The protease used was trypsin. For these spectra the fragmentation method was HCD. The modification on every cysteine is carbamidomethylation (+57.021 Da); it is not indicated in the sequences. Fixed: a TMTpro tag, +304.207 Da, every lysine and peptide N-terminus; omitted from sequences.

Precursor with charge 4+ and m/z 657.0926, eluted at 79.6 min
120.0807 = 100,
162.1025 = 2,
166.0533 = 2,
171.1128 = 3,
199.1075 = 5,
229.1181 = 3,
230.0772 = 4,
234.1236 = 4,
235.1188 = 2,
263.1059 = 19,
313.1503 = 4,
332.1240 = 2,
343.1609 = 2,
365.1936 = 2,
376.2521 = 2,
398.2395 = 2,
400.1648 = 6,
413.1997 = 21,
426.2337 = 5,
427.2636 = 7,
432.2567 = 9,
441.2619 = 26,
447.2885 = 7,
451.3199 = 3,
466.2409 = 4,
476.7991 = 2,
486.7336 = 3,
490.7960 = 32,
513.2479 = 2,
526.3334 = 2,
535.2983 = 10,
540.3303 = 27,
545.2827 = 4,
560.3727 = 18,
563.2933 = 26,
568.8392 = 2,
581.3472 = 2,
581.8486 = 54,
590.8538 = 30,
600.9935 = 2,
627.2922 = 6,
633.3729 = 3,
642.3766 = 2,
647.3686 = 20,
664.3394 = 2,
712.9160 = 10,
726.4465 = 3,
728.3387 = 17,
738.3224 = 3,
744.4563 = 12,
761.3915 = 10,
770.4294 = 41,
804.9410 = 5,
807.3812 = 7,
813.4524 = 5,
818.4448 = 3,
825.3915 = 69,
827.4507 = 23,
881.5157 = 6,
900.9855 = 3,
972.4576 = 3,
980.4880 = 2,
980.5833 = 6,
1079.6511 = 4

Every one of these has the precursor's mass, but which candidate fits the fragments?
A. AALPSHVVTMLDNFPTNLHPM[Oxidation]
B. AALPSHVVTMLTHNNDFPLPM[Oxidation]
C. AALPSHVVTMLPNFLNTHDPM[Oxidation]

A, sequence AALPSHVVTMLDNFPTNLHPM[Oxidation]. The b and y ions that match come to 25 for A, 14 for B and 14 for C.

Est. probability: 99%
Matched peaks: 120.0807 is imm F; 166.0533 is y1; 199.1075 is y2-CH4SO; 229.1181 is LD internal; 230.0772 is DN internal; 235.1188 is HP internal; 263.1059 is y2; 313.1503 is PTN internal; 343.1609 is LDN internal; 365.1936 is NLH internal; 376.2521 is b1; 400.1648 is y3; 413.1997 is y7^2; 426.2337 is PTNL internal; 432.2567 is b6-H2O^2; 441.2619 is b6^2; 447.2885 is b2; 466.2409 is TNLH internal; 486.7336 is y8^2; 490.7960 is b7^2; 513.2479 is y4; 540.3303 is b8^2; 560.3727 is b3; 563.2933 is y5-CH4SO; 581.8486 is b9-H2O^2; 590.8538 is b9^2; 627.2922 is y5; 647.3686 is b10-H2O^2; 664.3394 is y6-CH4SO; 712.9160 is b11^2; 726.4465 is b5-H2O; 728.3387 is y6; 744.4563 is b5; 761.3915 is y7-CH4SO; 770.4294 is b12^2; 807.3812 is y7-H2O; 818.4448 is b13-H2O^2; 825.3915 is y7; 827.4507 is b13^2; 881.5157 is b6; 900.9855 is b14^2; 972.4576 is y8; 980.5833 is b7; 1079.6511 is b8